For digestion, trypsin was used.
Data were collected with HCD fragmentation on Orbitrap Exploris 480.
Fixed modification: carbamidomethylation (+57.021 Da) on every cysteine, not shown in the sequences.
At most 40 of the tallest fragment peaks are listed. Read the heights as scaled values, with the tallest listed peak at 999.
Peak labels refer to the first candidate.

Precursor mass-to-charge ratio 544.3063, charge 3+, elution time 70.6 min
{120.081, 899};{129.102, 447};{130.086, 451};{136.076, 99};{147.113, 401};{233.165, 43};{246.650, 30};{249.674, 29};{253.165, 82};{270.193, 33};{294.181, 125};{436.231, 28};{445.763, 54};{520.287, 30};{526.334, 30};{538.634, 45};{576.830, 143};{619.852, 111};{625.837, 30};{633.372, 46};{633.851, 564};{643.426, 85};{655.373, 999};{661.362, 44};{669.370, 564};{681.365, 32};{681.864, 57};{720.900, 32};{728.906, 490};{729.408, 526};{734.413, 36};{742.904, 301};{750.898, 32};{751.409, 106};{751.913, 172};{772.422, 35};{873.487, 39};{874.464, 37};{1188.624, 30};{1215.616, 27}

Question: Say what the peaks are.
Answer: 120.081: imm(F), 129.102: y1-18, 130.086: y1-17, 136.076: imm(Y), 147.113: y1, 253.165: b2-17, 270.193: b2, 294.181: y2, 445.763: b7^2, 520.287: b4, 538.634: p-17^3, 576.830: b9^2, 633.372: b5, 633.851: b10^2, 669.370: b11^2, 681.365: y11^2, 734.413: b6, 742.904: b12^2, 750.898: y12-17^2, 873.487: b7-17

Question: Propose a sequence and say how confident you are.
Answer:
  LRSYLTRVYNAFK - 99%

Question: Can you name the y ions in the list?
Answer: y1, y2 and y11.

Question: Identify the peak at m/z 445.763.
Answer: It is b7^2 at m/z 445.763: the first 7 residues (LRSYLTR), charge 2+.

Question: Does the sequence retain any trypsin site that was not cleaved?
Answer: 2, after R2 and R7.

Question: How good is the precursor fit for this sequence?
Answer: Error in ppm: -1.2 (calculated m/z 544.3070).